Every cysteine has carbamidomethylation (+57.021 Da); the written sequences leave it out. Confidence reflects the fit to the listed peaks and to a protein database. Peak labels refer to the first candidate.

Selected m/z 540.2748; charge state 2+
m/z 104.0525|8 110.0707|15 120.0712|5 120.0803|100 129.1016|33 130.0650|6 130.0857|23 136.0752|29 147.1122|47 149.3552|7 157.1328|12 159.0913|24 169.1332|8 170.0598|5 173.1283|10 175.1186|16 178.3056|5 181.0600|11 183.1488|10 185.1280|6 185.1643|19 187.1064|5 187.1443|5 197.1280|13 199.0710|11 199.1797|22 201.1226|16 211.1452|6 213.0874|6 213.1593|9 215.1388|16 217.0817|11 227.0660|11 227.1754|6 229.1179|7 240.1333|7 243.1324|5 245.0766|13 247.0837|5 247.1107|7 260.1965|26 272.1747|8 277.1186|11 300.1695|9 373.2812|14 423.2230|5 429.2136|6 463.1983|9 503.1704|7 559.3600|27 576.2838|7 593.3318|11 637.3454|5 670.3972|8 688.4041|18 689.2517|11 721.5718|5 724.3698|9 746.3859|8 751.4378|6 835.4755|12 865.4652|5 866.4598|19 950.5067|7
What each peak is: y1 +K = 147.11, y2 +I = 260.20, y3 +L = 373.28, y4 +W = 559.36, y5 +E = 688.40, y6 +F = 835.48, y7 +D = 950.51, b2 +ED = 245.08, y1-18 = 129.10, y1-17 = 130.09, y5-18 = 670.40, b2-18 = 227.07, b5-18 = 689.25, a2 = 217.08, internal LI-28 = 199.18, internal LI = 227.18, internal WL-28 = 272.17, internal FE = 277.12, internal WL = 300.17, internal EWL = 429.21, internal FEW = 463.20, internal FEWL = 576.28, F immonium = 120.08, W immonium = 159.09
Rank 1: EDFEWLIK [99%]
Mods: none
Calculated monoisotopic mass: 1078.5335 Da
Share of listed intensity explained: 56%
Residues the ladder does not order: none

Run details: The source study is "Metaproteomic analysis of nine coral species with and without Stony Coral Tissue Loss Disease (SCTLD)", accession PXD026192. Recorded for this sample: organism: Dichocoenia stokesii; material: coral nubbin (tissue with skeleton). Digestion of the proteins employed trypsin. Mass spectrometer used: Orbitrap Fusion Lumos.